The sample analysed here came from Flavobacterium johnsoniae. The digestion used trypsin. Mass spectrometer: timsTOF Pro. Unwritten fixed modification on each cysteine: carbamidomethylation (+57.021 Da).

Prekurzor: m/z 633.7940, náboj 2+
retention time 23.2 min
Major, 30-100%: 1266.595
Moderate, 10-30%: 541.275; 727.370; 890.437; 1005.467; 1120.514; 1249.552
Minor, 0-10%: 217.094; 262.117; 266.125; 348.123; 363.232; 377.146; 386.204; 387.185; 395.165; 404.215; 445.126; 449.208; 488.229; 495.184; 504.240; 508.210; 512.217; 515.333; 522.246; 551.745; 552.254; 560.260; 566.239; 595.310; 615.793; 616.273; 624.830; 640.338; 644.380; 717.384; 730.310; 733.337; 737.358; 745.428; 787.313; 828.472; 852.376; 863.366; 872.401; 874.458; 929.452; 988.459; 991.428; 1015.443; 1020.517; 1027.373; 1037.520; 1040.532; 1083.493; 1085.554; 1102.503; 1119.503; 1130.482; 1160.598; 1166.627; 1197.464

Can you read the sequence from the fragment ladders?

The precursor, m/z 633.7940 with charge state 2+, has neutral mass 1265.573 Da.

Take water plus a proton (19.018) as the start and read the y series from the C-terminus:
y? 404.215: +385.197 = residues not identified by this step
y? 541.275: +137.060 = H
y? 640.338: +99.063 = V
y? 727.370: +87.032 = S
y? 890.437: +163.067 = Y
y? 1005.467: +115.030 = D
y? 1119.503: +114.036 = N
MH+ exceeds the last y ion by 147.08, corresponding to F

Here is the b series, read from the N-terminus and starting from a proton (1.007):
b2 262.117: +261.110 = a gap that may be F + N (this step gives no order)
b3 377.146: +115.029 = D
b? 863.366: +486.220 = residues not identified by this step
b? 991.428: +128.062 = Q
Remaining mass between the last b ion and MH+ - H2O: 257.14 = a gap that may be E + K, or R + T (this step gives no order)

Combined: FNDYSVHQ<257.14>. These steps give only the mass of each gap.

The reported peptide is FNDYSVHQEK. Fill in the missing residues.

EK accounts for the 257.14 gap (calc. 257.138).
Its calculated mass is 1265.568 Da, and the precursor gives 1265.573.

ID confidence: 0.99
Assigned peaks: 262.117 b2, 377.146 b3, 386.204 y3-H2O, 387.185 y3-NH3, 395.165 int(HQE), 404.215 y3, 541.275 y4, 551.745 y9-NH3^2+, 560.260 y9^2+, 640.338 y5, 727.370 y6, 863.366 b7, 890.437 y7, 991.428 b8, 1005.467 y8, 1119.503 y9